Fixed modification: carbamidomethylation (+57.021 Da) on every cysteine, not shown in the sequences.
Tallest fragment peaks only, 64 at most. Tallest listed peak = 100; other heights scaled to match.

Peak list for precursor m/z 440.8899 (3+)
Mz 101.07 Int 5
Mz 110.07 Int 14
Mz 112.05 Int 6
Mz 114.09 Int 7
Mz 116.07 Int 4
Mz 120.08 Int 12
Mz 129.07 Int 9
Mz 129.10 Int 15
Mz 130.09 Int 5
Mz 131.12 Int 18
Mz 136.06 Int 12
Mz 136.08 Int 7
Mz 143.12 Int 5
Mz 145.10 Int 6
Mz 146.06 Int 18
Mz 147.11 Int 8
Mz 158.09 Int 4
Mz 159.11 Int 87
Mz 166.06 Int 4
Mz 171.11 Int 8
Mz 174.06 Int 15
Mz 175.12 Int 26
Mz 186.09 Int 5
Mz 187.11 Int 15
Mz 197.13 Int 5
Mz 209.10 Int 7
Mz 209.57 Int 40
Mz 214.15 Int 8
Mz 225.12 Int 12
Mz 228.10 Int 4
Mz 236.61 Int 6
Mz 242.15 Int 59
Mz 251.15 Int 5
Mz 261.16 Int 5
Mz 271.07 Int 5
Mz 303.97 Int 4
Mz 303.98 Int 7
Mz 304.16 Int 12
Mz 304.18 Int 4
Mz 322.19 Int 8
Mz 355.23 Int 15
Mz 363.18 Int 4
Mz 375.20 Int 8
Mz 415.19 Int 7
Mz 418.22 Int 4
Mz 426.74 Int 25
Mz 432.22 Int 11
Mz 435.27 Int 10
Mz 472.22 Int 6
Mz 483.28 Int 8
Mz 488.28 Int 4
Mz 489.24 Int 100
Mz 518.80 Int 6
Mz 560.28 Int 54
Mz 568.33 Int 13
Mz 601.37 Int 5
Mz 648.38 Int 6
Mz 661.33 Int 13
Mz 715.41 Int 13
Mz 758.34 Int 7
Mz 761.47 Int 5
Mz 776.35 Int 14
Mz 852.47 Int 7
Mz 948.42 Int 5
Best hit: LQIW(kyn)DTAGQER, 65%; or LQLW(kyn)DTAGQER, 25%
Assigned peaks for the leading candidate: 101.07: imm Q | 129.07: internal AG | 158.09: y1-NH3 | 175.12: y1 | 186.09: internal GQ | 214.15: a2 | 225.12: b2-NH3 | 236.61: y4-NH3 2+ | 242.15: b2 | 304.16: y2 | 355.23: b3 | 415.19: y3-NH3 | 432.22: y3 | 472.22: y4-NH3 | 489.24: y4 | 560.28: y5 | 661.33: y6 | 758.34: y7-H2O | 776.35: y7 | 948.42: y8-H2O

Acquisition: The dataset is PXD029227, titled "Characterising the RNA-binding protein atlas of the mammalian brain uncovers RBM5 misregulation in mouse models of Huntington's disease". Biological source: Mus musculus. The sample: material: brain hemisphere dissociated cells; genotype: wild type (R6/2 littermate); treatment: not cross-linked; extract: oligo(dT) pull-down of RNA-bound peptides; method: Q Exactive HF, C18 nanoLC, DDA. Proteins were digested with trypsin. Frag. method: HCD.